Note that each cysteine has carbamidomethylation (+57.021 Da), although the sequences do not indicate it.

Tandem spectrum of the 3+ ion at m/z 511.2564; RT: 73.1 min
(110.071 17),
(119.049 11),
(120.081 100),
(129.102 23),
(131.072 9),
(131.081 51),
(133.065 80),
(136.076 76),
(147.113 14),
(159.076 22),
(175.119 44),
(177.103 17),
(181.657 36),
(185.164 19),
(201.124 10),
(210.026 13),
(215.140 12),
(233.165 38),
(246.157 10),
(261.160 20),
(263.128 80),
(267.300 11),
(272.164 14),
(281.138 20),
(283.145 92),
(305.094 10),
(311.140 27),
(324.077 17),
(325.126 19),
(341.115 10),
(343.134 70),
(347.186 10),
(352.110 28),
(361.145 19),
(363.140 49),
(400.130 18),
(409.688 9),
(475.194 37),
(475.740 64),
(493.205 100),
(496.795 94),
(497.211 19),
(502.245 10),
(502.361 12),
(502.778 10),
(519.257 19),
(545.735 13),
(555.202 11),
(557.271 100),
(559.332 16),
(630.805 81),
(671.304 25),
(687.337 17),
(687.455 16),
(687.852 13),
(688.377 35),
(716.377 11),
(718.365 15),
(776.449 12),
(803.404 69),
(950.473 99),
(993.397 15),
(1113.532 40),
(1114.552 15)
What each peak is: 175.12 (y(1) +R), 559.33 (y(4) +QQK), 688.38 (y(5) +E), 803.40 (y(6) +D), 950.47 (y(7) +F), 475.74 (y(7)²⁺), 1113.53 (y(8) +Y), 557.27 (y(8)²⁺), 630.81 (y(9)²⁺ +F), 687.34 (y(10)²⁺ +I), 159.08 (b(2) +SA), 272.16 (b(3) +I), 131.08 (a(2)), 120.08 (immonium F), 136.08 (immonium Y)
Proposed peptide: SAIFYFDEQQKR [0.99]
Modified residues: none
Chemical formula: C70H102N18O21
Precursor mass error: +0.4 ppm
Share of listed intensity explained: 40%
Backbone bonds with an ion: 8 of 11
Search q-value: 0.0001
From protein: Peptide methionine sulfoxide reductase MsrA (msrA, P9WJM5)
Protein positions: 94-105

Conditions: Source species: Mycobacterium tuberculosis H37Rv. The digesting enzyme was trypsin. Acquired on Orbitrap Eclipse.